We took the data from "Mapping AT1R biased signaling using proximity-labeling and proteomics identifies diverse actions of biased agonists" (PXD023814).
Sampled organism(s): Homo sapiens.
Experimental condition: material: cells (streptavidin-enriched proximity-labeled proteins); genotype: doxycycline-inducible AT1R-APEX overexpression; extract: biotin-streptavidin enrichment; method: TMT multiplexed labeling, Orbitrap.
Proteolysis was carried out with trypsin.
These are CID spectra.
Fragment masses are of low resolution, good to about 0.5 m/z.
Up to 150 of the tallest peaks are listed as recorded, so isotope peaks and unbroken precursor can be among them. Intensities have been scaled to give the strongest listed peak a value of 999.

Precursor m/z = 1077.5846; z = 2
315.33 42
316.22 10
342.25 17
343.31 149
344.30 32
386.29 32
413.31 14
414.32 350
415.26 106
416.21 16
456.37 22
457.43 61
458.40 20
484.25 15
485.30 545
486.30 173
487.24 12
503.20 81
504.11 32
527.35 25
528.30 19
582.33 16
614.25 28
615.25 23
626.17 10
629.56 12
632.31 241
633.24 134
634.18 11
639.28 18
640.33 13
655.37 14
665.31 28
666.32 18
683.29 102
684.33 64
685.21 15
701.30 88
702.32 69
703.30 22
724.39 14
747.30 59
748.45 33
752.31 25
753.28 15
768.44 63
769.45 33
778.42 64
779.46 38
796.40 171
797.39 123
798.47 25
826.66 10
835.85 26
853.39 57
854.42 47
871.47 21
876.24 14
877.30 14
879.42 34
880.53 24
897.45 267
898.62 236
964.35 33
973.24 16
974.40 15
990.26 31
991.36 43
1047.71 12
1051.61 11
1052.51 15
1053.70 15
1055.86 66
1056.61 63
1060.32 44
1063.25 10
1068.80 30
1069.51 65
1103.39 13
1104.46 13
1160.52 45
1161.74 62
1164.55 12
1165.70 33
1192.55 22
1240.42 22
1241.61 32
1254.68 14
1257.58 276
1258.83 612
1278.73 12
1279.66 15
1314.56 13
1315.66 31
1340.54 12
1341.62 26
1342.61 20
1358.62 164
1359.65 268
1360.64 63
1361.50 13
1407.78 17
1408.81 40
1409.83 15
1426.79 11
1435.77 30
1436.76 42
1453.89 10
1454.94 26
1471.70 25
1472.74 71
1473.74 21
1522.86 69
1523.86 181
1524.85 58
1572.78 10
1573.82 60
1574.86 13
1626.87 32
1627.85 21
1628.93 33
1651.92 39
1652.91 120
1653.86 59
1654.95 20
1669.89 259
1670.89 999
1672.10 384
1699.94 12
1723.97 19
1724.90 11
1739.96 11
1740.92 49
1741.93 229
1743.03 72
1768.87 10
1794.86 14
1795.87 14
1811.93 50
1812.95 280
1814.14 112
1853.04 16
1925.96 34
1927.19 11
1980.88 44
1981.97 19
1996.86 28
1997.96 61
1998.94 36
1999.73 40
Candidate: (tmt)-IAAPTITPGLNEDESLQR (0.99)
Mods: a TMT 6/10/11-plex tag on the N-terminus
Molecular formula: C90[13C]4H157N24[15N]O32
Calculated monoisotopic mass: 2153.1531 Da
Precursor mass error: +0.7 ppm
Matched intensity: 38%
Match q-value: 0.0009
Species: Homo sapiens
Neutral mass: 2153.155 Da
Peptide ends: one end was not made by the enzyme
Order taken from the database: P4-T5, G9-L10, N11-E12, S15-R18
Peaks accounted for: [(315.33, "a(1)"), (343.31, "b(1)"), (386.29, "a(2)"), (414.32, "b(2)"), (415.26, "b(2) 13C"), (457.43, "a(3)"), (485.30, "b(3)"), (486.30, "b(3) 13C"), (503.20, "y(4)"), (504.11, "y(4) 13C"), (614.25, "y(5)-H2O"), (632.31, "y(5)"), (665.31, "b(5)-H2O"), (683.29, "b(5)"), (747.30, "y(6)"), (748.45, "y(6) 13C"), (768.44, "a(6)"), (778.42, "b(6)-H2O"), (779.46, "b(6)-H2O 13C"), (796.40, "b(6)"), (879.42, "b(7)-H2O"), (880.53, "b(7)-H2O 13C"), (897.45, "b(7)"), (990.26, "y(8)"), (1160.52, "y(10)"), (1257.58, "y(11)"), (1341.62, "y(12)-NH3"), (1342.61, "y(12)-NH3 13C"), (1358.62, "y(12)"), (1471.70, "y(13)"), (1522.86, "b(13)"), (1652.91, "y(15)-NH3"), (1653.86, "y(15)-NH3 13C"), (1669.89, "y(15)"), (1740.92, "y(16)"), (1811.93, "y(17)")]